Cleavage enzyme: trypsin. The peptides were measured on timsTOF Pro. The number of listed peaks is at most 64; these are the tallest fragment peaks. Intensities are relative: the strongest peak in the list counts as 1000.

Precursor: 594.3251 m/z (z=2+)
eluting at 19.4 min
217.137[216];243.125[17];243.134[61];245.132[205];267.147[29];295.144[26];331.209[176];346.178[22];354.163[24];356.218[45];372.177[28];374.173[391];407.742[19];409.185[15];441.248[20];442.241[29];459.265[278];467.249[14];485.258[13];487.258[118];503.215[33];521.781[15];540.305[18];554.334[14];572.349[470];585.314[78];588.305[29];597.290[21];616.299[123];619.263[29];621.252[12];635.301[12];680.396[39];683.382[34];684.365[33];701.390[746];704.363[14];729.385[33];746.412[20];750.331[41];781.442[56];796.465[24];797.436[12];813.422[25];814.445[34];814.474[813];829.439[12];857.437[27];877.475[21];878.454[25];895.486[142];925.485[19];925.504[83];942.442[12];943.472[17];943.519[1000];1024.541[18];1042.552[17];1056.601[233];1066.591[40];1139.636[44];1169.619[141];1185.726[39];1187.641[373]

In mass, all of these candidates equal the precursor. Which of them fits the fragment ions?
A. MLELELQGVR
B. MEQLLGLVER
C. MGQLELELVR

Candidate A, MLELELQGVR.

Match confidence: 99%
Fragment assignments:
a2+	217.137
LE internal	243.134
b2+	245.132
y3+	331.209
a3+	346.178
ELE-H2O internal	354.163
LEL internal	356.218
ELE internal	372.177
b3+	374.173
y7++	407.742
y4-NH3+	442.241
y4+	459.265
LELE internal	485.258
b4+	487.258
y5+	572.349
p-H2O++	585.314
a5+	588.305
b5+	616.299
y6-H2O+	683.382
y6-NH3+	684.365
y6+	701.390
b6+	729.385
y7-H2O+	796.465
y7+	814.474
b7+	857.437
y8-H2O+	925.504
y8+	943.519
y9+	1056.601
p+	1187.641
Apparently also in the isolation window: FFNTSGLLYK (2+), giving b2+ 295.144, b3+ 409.185, y6+ 680.396, y7+ 781.442, y8+ 895.486, y9+ 1042.552